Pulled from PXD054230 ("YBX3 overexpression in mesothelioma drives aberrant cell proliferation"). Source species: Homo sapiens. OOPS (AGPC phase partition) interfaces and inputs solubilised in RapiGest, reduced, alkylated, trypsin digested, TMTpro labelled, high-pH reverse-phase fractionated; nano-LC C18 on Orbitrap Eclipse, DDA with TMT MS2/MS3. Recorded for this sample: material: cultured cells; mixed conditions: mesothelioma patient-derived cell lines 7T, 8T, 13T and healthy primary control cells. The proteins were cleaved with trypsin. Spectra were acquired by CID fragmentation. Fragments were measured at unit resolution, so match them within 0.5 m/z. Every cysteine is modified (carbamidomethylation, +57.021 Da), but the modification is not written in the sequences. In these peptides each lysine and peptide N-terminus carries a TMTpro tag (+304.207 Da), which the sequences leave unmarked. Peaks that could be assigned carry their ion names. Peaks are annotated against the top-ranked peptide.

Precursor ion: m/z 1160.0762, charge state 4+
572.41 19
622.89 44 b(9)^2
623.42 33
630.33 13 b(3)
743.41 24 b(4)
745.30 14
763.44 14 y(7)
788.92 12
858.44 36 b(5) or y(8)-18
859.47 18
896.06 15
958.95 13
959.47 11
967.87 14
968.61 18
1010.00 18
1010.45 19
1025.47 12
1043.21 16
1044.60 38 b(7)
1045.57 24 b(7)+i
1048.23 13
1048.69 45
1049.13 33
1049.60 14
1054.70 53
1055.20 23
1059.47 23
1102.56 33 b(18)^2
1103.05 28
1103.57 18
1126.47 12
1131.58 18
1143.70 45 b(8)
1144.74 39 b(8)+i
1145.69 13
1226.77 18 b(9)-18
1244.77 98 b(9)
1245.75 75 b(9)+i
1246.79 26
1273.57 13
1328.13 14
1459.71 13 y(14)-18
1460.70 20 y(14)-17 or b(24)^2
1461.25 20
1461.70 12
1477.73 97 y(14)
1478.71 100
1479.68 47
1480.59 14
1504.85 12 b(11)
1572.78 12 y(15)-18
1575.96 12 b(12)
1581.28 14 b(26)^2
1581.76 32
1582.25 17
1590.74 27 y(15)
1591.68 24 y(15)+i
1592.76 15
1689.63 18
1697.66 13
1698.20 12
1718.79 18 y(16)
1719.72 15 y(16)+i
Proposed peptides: {"VLLLDGEVTPYANTNNNAVDCNQVQLPQSDSSLQSLETSV": "probable"}
Formula: C190[13C]7H319N51[15N]2O73S | Explained intensity: 47% | Cleavages seen: 12 of 39 | From protein: Plasma membrane calcium-transporting ATPase 4 (ATP2B4, P23634) | Species: Homo sapiens | Stretches of unproven order: V1-L3, D5-E7, P10-Y11, N13-A18, V19-V24, P27-L33, Q34-V40